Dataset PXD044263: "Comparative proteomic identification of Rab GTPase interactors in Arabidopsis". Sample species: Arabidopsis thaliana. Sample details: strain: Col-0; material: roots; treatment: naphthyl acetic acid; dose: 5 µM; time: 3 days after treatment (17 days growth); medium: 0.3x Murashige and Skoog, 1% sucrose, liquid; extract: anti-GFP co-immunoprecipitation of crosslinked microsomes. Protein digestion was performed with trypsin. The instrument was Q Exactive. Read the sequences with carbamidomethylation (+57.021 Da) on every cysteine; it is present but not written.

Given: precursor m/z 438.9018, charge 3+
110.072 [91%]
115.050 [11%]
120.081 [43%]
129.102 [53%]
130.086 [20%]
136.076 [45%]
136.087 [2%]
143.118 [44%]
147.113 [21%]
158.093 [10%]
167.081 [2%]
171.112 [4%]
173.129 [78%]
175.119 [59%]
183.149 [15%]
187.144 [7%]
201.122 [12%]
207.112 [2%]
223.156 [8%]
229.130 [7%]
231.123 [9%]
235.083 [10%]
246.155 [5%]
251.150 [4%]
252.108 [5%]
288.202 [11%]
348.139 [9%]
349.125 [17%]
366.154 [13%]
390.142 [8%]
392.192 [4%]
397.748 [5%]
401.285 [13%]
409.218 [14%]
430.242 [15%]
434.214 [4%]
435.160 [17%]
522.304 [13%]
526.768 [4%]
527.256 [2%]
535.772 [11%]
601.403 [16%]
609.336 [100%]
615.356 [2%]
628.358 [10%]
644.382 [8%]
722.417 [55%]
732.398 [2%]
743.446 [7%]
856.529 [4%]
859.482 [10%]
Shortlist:
1. GGINNHISLYAR	very high
Monoisotopic mass: 1313.6840 Da
Precursor error: -0.4 ppm
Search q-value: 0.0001
Stretches of unproven order: I3-N5
Matched peaks: 609.336: y5, 110.072: imm. H, 173.129: IS-CO internal, 175.119: y1, 722.417: y6, 136.076: imm. Y, 143.118: GI-CO internal, 430.242: y7 2+, 409.218: y3, 366.154: NNH internal, 522.304: y4, 201.122: IS internal, 115.050: b2, 535.772: y9-NH3 2+, 158.093: y1-NH3, 859.482: y7, 223.156: HI-CO internal, 229.130: y2-NH3, 246.155: y2, 252.108: NH internal, 171.112: GI internal, 526.768: b10-NH3 2+, 251.150: HI internal, 392.192: y3-NH3